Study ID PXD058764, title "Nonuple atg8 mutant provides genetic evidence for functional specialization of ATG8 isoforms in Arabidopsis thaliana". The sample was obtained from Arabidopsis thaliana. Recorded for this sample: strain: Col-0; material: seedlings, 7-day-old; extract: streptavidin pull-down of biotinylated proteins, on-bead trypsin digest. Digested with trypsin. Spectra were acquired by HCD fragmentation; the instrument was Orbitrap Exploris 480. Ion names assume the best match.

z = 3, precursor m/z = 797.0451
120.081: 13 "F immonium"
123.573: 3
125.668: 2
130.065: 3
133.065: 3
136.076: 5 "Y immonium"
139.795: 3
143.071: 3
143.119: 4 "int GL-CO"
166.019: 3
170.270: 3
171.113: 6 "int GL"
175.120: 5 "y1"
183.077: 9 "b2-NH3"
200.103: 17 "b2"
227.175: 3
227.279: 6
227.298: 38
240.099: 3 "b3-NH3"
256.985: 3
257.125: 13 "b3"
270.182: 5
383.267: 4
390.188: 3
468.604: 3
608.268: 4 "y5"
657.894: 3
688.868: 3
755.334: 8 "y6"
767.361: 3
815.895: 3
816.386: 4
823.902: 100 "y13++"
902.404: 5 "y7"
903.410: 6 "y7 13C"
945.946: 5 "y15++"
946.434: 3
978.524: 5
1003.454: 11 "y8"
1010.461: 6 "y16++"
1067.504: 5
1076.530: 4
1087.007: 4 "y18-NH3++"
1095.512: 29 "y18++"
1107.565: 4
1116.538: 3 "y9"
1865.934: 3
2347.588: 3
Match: AQGLEEDPRNYLTFFC(+45.99)LGNR (fairly high)
Modified residues: methylthio (MMTS) blocking on C16
Theoretical neutral mass: 2388.0991 Da
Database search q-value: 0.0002
Stretches of unproven order: A1-Q2, E6-D7, P8-Y11, C16-N19